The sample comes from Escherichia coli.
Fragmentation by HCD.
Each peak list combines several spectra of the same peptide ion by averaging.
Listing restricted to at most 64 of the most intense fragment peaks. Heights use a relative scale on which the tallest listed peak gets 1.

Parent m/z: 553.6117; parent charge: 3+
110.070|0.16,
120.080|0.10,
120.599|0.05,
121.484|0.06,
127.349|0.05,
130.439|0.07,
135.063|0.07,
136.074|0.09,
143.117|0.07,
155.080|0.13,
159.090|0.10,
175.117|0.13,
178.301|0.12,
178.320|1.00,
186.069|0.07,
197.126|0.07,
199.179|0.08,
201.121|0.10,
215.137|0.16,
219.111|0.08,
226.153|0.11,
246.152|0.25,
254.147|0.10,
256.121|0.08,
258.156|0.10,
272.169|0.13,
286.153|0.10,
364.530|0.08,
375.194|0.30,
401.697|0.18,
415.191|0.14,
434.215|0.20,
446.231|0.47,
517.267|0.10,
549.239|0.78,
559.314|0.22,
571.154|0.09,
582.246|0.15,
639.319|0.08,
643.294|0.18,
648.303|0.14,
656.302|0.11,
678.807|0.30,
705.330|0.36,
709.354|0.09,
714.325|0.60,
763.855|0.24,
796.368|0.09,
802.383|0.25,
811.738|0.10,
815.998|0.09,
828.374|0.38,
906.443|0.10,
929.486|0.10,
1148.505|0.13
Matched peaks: 175.117 y1 | 246.152 y2 | 434.215 y4 | 549.239 y5 | 648.303 y6 | 705.330 y7 | 802.383 y8 | 401.697 y8^2+ | 286.153 b2 | 415.191 b3 | 678.807 y13-17^2+ | 258.156 a2 | 254.147 int PGV | 159.090 imm W
Putative IDs: {"WVELLTDPGVN[Deamidated]GMAR": 0.99}
Modifications: deamidation on N11
Elemental formula: C73H115N19O23S
Calculated mass: 1657.8134 Da
Explained intensity: 32%
Bonds covered: 9 of 14